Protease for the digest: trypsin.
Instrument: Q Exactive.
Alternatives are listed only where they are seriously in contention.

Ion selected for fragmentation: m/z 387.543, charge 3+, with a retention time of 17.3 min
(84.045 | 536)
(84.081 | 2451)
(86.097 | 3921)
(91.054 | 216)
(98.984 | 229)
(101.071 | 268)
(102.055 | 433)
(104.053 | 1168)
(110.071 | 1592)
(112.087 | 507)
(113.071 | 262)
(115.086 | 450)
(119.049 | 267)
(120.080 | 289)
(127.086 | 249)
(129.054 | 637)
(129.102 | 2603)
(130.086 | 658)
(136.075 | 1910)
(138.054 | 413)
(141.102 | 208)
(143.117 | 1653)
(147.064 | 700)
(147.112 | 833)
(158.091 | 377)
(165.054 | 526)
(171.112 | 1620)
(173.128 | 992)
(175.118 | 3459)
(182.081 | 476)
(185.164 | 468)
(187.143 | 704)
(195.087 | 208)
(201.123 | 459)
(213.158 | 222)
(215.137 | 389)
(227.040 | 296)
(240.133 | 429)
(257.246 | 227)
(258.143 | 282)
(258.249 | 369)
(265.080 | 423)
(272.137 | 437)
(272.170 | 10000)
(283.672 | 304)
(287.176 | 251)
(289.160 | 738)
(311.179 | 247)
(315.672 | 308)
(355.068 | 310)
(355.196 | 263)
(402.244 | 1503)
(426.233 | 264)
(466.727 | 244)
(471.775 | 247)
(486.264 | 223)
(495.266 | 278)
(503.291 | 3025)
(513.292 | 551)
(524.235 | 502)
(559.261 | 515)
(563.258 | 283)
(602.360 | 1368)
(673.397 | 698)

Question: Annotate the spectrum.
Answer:
  86.097 imm(L/I)
  104.053 imm(M)
  112.087 imm(R-17)
  158.091 y1-17
  175.118 y1
  272.137 y2-17
  289.160 y2
  311.179 b3-64
  402.244 y3
  471.775 y8^2
  486.264 y4-17
  495.266 b5-64
  503.291 y4
  559.261 b5
  602.360 y5

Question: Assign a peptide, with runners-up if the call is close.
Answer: AM(ox)RPSVTLNR (near certain)

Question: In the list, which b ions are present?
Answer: b5.

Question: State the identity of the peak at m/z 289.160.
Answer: m/z 289.160 is labelled y2, which refers to the last 2 residues (NR), charge 1+.

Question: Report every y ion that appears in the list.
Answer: y1, y2, y3, y4, y5 and y8.